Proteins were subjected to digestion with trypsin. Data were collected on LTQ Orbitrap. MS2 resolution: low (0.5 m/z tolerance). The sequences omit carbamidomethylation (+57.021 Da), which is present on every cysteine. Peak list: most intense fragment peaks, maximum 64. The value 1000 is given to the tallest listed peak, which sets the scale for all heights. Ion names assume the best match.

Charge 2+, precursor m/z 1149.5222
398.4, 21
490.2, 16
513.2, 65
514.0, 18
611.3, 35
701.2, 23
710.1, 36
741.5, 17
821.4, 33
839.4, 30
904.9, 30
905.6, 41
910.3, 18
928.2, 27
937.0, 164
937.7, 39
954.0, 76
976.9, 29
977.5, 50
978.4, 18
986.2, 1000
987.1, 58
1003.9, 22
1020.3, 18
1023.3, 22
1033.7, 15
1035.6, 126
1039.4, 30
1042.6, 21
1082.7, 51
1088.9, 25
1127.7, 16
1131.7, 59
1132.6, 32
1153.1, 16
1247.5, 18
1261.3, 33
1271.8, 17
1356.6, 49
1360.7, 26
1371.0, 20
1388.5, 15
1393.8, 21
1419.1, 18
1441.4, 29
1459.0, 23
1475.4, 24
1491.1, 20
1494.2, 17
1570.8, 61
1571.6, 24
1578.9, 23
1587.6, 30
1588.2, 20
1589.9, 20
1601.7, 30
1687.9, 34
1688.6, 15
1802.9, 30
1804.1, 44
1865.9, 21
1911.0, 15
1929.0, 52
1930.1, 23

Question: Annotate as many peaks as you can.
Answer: y7 839.4 | y12 1356.6 | y18^2 986.2 | y19^2 +V 1035.6 | b16 1687.9 | b17 +D 1802.9 | y4-H3PO4 398.4 | y5-H3PO4 513.2 | y7-H3PO4 741.5 | y7-H2O 821.4 | y18-H3PO4^2 937.0 | b19-H3PO4 1929.0 | a13 1360.7 | y5-H3PO4 13C 514.0 | b19-H3PO4 13C 1930.1

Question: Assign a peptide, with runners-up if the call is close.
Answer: {"EVVPGM[Oxidation]VLTGM[Oxidation]ELAEVDGS[Phospho]PR": 0.99}

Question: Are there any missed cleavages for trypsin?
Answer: None.

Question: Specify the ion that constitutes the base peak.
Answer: The signal at m/z 986.2 corresponds to y18^2, namely the last 18 residues (PGMVLTGMELAEVDGSPR), charge 2+.

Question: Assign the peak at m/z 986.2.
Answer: It is y18^2 at m/z 986.2: the last 18 residues (PGMVLTGMELAEVDGSPR), charge 2+.

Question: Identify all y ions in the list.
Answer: y7, y12, y18 and y19.